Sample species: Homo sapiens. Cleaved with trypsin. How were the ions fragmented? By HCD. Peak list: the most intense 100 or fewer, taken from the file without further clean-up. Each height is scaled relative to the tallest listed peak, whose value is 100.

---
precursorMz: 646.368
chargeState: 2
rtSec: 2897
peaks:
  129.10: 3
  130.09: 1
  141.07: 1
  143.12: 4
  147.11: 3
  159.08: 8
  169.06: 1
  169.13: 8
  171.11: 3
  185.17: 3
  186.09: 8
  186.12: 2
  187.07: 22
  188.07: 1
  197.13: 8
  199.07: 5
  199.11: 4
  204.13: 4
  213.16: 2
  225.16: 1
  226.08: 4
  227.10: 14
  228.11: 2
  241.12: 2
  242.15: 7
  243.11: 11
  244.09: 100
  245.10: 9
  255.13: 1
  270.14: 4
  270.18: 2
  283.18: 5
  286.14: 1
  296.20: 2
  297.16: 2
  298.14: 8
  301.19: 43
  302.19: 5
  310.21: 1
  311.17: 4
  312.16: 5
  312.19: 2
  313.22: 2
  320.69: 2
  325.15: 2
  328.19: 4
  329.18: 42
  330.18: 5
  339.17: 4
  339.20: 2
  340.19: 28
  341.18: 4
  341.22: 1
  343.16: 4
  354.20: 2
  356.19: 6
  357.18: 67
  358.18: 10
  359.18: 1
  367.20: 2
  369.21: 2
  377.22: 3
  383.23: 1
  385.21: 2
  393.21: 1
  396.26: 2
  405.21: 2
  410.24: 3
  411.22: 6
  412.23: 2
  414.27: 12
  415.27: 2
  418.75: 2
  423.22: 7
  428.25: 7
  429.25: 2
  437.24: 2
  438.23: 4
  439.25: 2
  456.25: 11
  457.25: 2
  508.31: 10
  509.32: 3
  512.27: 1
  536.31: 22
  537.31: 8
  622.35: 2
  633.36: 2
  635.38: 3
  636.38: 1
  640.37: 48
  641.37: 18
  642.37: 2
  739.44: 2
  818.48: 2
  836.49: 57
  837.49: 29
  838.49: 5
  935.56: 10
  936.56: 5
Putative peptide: N(deam)AGLVPVPELPGK - 99%
Elemental formula: C59H98N14O18 | Monoisotopic mass: 1290.7184 Da | Share of listed intensity explained: 85% | Bond coverage: 10 of 12 | Source protein: Sorting nexin-11 (SNX11, Q9Y5W9) | Species: Homo sapiens | Order not fixed by the main ion series: N1-A2, P8-E9
Fragment assignments: 129.10 = y1-18 | 130.09 = y1-17 | 143.12 = internal GL-28 | 147.11 = y1 | 159.08 = a2 | 169.06 = b2-18 | 169.13 = internal VP-28 | 171.11 = internal GL | 185.17 = internal LV-28 | 186.12 = y2-18 | 187.07 = b2 | 188.07 = b2 iso1 | 197.13 = internal VP | 199.11 = internal PE-28 | 204.13 = y2 | 213.16 = internal LV | 226.08 = b3-18 | 227.10 = internal PE | 228.11 = internal PE iso1 | 242.15 = internal AGL | 244.09 = b3 | 245.10 = b3 iso1 | 270.18 = internal GLV | 283.18 = y3-18 | 296.20 = internal VPV | 301.19 = y3 | 302.19 = y3 iso1 | 310.21 = internal LVP | 320.69 = y6(2+) | 329.18 = a4 | 330.18 = a4 iso1 | 339.17 = b4-18 | 340.19 = internal PEL | 357.18 = b4 | 358.18 = b4 iso1 | 359.18 = b4 iso2 | 396.26 = y4-18 | 414.27 = y4 | 415.27 = y4 iso1 | 418.75 = y8(2+) | 423.22 = internal PVPE | 428.25 = a5 | 429.25 = a5 iso1 | 437.24 = internal PELP | 438.23 = b5-18 | 456.25 = b5 | 457.25 = b5 iso1 | 536.31 = internal PVPEL | 537.31 = internal PVPEL iso1 | 622.35 = y6-18 | 633.36 = internal PVPELP | 640.37 = y6 | 641.37 = y6 iso1 | 642.37 = y6 iso2 | 739.44 = y7 | 818.48 = y8-18 | 836.49 = y8 | 837.49 = y8 iso1 | 838.49 = y8 iso2 | 935.56 = y9 | 936.56 = y9 iso1